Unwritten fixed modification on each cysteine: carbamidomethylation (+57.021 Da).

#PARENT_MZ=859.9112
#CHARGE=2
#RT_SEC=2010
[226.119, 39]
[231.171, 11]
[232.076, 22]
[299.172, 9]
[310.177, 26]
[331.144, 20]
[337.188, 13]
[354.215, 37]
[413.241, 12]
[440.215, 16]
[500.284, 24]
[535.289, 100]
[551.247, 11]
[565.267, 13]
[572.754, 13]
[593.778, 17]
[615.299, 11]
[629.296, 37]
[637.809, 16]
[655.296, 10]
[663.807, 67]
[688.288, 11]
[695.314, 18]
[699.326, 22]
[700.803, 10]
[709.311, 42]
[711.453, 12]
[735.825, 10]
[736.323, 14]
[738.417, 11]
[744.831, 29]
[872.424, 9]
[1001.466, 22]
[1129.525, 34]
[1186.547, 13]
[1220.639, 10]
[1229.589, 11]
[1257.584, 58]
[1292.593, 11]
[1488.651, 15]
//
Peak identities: 231.171 (y2 +VL); 1292.593 (y12); 299.172 (b3 +IGQ); 872.424 (b8); 1001.466 (b9 +E); 1129.525 (b10 +Q); 565.267 (b10++); 1186.547 (b11 +G); 593.778 (b11++); 1257.584 (b12 +A); 629.296 (b12++); 709.311 (b13++ +C); 1488.651 (b14 +A); 744.831 (b14++); 700.803 (b13-NH3++); 735.825 (b14-H2O++); 736.323 (b14-NH3++); 1229.589 (a12); 232.076 (int. AC); 331.144 (int. CAV)
Hits:
1. IGQQSSRDEQGACAVL (prob. 99%)
Intensity explained: 46%
Bonds covered: 9 of 15
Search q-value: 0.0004
Protein match: Macrophage-capping protein (CAPG, P40121)
Measured neutral mass: 1717.808 Da
Residues whose order the peaks leave open: I1-Q3, S5-D8, V15-L16

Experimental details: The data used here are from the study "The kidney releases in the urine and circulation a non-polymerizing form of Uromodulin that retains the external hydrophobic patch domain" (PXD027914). Organism of origin: Homo sapiens. Conditions of this sample: method: Orbitrap Fusion Lumos, chymotrypsin digest, EThcD. Cleaved with chymotrypsin. The experiment used HCD for fragmentation.